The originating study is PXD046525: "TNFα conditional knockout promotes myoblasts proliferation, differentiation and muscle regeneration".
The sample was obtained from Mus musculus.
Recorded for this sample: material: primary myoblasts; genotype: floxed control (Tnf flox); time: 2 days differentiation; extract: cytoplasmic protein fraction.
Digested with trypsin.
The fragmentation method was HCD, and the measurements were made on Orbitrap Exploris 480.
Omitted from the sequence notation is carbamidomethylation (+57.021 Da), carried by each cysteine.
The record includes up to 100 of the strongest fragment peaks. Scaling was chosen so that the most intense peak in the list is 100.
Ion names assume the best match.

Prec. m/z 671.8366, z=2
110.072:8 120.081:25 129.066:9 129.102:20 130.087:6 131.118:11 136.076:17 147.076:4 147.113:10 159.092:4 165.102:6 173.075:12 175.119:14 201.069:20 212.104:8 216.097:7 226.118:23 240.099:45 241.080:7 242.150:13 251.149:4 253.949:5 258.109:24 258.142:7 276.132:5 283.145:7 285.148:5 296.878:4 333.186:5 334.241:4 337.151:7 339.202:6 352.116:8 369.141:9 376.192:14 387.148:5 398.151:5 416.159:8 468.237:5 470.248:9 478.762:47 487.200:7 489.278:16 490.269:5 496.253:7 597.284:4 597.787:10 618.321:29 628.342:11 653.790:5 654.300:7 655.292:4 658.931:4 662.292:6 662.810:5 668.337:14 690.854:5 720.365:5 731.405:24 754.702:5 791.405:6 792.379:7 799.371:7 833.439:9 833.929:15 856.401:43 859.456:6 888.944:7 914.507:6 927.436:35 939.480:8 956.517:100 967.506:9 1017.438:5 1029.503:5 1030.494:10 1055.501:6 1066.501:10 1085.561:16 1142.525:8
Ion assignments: 175.119 (y1+); 240.099 (b2-H2O+); 241.080 (b2-NH3+); 258.109 (b2+); 339.202 (internal PQL); 369.141 (b3-H2O+); 376.192 (y3+); 387.148 (b3+); 470.248 (y8-NH3++); 478.762 (y8++); 489.278 (y4+); 618.321 (y5+); 731.405 (y6+); 859.456 (y7+); 956.517 (y8+); 1085.561 (y9+)
Suggested sequence: EQEPQLELSNR
Reliability: 99%
Alternatives: nothing close
Elemental formula: C55H91N17O22 | Precursor mass error: +4.6 ppm | Explained intensity: 39% | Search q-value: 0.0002 | From protein: Rho GTPase-activating protein 31 (Arhgap31, A6X8Z5) | Position in protein: 1032-1042